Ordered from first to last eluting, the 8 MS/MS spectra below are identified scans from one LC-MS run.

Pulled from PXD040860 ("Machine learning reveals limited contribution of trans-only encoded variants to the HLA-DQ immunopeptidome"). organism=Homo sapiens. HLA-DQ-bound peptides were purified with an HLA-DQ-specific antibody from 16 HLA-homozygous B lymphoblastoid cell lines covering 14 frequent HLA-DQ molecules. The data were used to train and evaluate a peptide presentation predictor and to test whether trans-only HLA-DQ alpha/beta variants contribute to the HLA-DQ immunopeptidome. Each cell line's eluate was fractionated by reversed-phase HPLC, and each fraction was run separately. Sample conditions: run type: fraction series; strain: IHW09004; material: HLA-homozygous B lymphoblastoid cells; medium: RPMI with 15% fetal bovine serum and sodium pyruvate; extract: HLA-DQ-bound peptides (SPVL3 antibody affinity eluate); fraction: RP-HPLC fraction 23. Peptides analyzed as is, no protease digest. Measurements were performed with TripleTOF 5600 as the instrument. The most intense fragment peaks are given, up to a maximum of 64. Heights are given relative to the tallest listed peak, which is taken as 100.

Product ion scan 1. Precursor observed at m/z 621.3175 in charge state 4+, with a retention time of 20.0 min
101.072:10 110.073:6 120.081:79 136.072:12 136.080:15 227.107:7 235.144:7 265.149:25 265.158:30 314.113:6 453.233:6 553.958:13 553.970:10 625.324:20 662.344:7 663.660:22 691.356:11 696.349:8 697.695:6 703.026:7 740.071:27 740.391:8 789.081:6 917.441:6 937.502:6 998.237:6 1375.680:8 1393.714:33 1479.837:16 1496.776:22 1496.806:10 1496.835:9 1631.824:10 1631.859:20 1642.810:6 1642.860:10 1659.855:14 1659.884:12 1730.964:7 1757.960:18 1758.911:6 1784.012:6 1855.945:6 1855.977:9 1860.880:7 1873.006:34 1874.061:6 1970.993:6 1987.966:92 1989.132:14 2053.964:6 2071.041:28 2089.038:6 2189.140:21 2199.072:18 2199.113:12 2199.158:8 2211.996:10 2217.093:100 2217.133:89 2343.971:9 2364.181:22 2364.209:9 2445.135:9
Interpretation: SRPGRGEPRFISVGYVDDTQFV [fairly high, 90%]
Bonds covered: 8 of 21; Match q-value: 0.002
Interpreted peaks:
101.072: imm Q
120.081: imm F
227.107: b2-NH3
265.158: y2
553.958: b15+++
625.324: b17+++
662.344: b12-NH3++
663.660: b18+++
740.391: b7
789.081: b21+++
937.502: b17++
1479.837: b14-NH3
1496.806: b14
1642.860: b15-NH3
1659.884: b15
1730.964: a16
1758.911: b16
1855.945: b17-H2O
1970.993: b18-H2O

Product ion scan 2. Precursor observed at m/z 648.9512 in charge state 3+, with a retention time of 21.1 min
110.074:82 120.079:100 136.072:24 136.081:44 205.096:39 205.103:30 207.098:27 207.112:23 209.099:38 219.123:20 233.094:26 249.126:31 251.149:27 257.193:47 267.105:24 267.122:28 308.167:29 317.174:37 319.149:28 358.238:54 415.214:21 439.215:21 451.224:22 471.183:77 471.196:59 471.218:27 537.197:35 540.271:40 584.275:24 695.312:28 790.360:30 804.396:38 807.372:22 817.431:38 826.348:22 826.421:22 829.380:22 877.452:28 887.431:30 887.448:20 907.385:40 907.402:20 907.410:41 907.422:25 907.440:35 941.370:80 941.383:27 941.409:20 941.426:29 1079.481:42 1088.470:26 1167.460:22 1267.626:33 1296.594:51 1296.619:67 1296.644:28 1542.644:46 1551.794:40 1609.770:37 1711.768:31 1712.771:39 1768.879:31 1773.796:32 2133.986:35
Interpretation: MTVAHMWFDNQIHEAD [high, 99%]
Bonds covered: 10 of 15; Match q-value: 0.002
Interpreted peaks:
110.074: imm H
120.079: imm F
205.103: a2
233.094: b2
308.167: VAH internal
439.215: VAHM internal
451.224: IHEA internal
471.183: y4
471.196: y8++
471.218: DNQI internal
540.271: b5
584.275: y5
695.312: y6-NH3
807.372: y13++
826.348: y7
907.402: y15++
941.383: y8
1088.470: y9
1542.644: y12
1712.771: y14

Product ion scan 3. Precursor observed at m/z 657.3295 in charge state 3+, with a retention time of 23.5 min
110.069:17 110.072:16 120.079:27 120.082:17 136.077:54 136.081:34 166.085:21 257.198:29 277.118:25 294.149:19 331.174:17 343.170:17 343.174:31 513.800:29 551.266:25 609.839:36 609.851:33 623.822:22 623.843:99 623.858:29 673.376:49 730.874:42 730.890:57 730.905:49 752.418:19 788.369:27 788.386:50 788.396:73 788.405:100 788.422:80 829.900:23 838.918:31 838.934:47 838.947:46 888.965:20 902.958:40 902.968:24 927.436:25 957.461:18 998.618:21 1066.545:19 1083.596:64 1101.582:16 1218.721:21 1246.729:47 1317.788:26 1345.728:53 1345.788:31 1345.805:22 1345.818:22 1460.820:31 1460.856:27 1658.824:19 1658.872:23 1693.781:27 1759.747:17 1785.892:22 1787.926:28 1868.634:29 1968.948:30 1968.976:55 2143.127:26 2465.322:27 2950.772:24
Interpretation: RGEPRFIAVGYVDDTQF [high, 99%]
Bonds covered: 9 of 16; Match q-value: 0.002; Source protein: HLA class I histocompatibility antigen, A alpha chain (HLA-A, P04439); Location: 41-57
Interpreted peaks:
120.082: imm F
136.077: imm Y
166.085: y1
277.118: y2-NH3
294.149: y2
343.174: b3
513.800: b9++
623.843: b11++
673.376: b12++
730.890: b13++
788.396: b14++
829.900: b15-H2O++
838.918: b15++
902.958: b16++
1066.545: b10-NH3
1083.596: b10
1345.728: b12
1460.820: b13
1658.824: b15-H2O
1787.926: b16-NH3

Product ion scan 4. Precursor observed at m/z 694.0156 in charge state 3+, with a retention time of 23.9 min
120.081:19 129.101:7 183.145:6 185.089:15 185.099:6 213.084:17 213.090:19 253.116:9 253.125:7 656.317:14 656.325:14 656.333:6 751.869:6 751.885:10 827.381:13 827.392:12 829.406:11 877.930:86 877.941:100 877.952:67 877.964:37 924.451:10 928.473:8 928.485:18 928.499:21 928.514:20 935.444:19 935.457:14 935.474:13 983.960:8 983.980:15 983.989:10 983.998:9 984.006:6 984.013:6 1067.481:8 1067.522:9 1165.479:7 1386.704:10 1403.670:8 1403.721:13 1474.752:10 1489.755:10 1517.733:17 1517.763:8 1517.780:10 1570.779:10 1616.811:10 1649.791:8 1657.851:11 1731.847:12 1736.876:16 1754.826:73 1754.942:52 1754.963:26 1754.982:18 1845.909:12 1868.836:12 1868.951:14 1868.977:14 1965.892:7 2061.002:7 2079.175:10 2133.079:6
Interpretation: LPDPSGQWRDTRVYGVFS [fairly high, 90%]
Bonds covered: 7 of 17; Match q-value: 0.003; Source protein: Semaphorin-7A (SEMA7A, O75326); Location: 309-326
Interpreted peaks:
120.081: imm F
183.145: a2
253.116: y2
656.317: y17+++
827.392: b14-H2O++
829.406: y14++
877.930: y15++
928.485: y8
935.444: y16++
983.980: y17++
1570.779: y13
1657.851: y14
1736.876: y15-H2O
1754.826: y15

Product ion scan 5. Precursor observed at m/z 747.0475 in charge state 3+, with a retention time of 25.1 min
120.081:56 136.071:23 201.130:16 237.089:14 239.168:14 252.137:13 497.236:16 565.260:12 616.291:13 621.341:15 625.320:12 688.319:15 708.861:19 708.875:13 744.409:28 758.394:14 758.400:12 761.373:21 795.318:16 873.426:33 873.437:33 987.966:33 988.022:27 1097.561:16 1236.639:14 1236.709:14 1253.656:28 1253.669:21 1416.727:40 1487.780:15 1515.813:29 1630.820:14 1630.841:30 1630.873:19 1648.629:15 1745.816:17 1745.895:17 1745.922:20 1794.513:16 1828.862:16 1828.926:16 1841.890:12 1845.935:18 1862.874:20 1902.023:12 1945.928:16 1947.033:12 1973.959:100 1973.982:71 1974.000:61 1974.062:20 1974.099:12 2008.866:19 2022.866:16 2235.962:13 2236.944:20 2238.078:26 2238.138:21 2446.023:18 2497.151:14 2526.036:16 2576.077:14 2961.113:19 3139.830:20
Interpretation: PGRGEPRFISVGYVDDTQFV [fairly high, 90%]
Bonds covered: 8 of 19; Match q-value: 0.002
Interpreted peaks:
120.081: imm F
497.236: b5
708.875: b13++
758.400: b14++
873.437: b16++
987.966: b18++
1097.561: b10
1236.639: b12-NH3
1253.669: b12
1416.727: b13
1515.813: b14
1630.841: b15
1745.895: b16
1828.926: b17-H2O

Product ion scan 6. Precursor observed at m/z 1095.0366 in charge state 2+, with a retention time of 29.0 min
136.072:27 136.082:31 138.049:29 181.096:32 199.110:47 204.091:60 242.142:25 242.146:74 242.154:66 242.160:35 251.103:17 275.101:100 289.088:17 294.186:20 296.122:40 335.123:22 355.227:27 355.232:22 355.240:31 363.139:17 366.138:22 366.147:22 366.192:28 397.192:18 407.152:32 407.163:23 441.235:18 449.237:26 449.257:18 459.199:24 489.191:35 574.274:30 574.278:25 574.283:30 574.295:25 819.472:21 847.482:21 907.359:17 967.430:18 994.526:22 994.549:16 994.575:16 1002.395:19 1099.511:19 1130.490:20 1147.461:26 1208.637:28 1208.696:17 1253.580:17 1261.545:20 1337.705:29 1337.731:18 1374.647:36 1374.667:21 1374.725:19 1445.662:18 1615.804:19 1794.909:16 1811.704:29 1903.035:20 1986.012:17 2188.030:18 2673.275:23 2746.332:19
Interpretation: IQLIQNHFVDEYDPTIED [fairly high, 90%]
Bonds covered: 7 of 17; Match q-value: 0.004
Interpreted peaks:
242.146: b2
355.232: b3
459.199: y4-H2O
574.274: y5
847.482: b7
994.549: b8
1208.637: b10
1337.705: b11
1615.804: b13

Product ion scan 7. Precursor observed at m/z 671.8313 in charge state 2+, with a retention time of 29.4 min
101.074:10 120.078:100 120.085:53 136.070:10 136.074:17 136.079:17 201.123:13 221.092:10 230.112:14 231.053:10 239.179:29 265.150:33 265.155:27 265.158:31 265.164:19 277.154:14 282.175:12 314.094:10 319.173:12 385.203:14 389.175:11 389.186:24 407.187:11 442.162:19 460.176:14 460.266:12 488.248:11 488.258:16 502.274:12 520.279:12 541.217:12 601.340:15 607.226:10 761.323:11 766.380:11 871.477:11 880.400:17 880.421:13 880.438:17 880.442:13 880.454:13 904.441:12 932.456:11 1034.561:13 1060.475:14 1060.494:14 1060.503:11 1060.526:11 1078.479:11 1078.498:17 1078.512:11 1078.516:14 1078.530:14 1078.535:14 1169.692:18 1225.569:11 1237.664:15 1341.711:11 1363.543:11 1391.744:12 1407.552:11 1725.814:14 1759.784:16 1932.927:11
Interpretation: ISVGYVDDTQFV [fairly high, 90%]
Bonds covered: 4 of 11; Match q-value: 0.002
Interpreted peaks:
101.074: imm Q
120.078: imm F
136.074: imm Y
201.123: b2
265.155: y2
282.175: b3-H2O
407.187: SVGY internal
502.274: b5-H2O
520.279: b5
601.340: b6-H2O
932.456: b9-H2O
1060.494: b10-H2O
1078.512: b10
1225.569: b11

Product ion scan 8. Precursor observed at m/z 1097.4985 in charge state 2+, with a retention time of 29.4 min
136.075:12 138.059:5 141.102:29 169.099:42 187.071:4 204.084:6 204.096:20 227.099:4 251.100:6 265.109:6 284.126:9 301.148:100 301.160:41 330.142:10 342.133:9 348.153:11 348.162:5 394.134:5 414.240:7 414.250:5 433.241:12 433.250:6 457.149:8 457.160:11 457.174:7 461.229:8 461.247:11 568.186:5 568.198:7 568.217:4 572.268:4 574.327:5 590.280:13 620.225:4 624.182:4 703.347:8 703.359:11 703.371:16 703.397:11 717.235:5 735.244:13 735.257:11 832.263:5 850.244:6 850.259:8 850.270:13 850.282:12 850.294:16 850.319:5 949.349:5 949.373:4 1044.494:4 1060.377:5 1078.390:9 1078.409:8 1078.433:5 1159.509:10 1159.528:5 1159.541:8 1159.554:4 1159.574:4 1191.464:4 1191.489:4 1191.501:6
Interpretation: IPSYIEPEDDYDDVEIPAN [fairly high, 90%]
Bonds covered: 8 of 18; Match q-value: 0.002; Source protein: SLP adapter and CSK-interacting membrane protein (SCIMP, Q6UWF3); Location: 121-139
Interpreted peaks:
136.075: imm Y
187.071: y2-NH3
204.096: y2
284.126: y3-NH3
301.148: y3
330.142: PSY-H2O internal
342.133: PED internal
348.153: PSY internal
414.240: y4
433.250: a4
457.160: PEDD internal
461.247: b4
574.327: b5
590.280: PSYIE internal
620.225: PEDDY internal
703.371: b6
735.257: PEDDYD internal
1044.494: b9
1159.509: b10